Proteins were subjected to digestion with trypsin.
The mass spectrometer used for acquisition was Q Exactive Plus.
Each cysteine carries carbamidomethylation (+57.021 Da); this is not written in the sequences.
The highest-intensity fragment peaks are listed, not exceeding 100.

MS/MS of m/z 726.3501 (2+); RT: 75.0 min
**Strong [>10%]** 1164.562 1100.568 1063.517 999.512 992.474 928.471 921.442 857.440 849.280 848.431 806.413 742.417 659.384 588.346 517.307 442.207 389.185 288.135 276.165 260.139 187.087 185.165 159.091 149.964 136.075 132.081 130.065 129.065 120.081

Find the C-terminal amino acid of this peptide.
R (arginine).

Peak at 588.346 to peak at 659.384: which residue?
The gap is 71.038, which matches alanine (A), residue mass 71.037.

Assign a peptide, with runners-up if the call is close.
{"TWTAADM(ox)AAQITR": "high"}

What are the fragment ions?
- 1100.568: y11-CH4SO+
- 260.139: a2+
- 288.135: b2+
- 1164.562: y11+
- 992.474: y9+
- 857.440: y8-CH4SO+
- 999.512: y10-CH4SO+
- 1063.517: y10+
- 921.442: y8+
- 588.346: y5+
- 806.413: y7+
- 517.307: y4+
- 159.091: imm(W)
- 659.384: y6+
- 742.417: y7-CH4SO+
- 442.207: b4-H2O+
- 276.165: y2+
- 389.185: b3+

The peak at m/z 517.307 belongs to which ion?
m/z 517.307 is due to y4+, that is, the last 4 residues (QITR), charge 1+.

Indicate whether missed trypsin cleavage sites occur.
It has none.

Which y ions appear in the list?
y2, y4, y5, y6, y7, y8, y9, y10 and y11.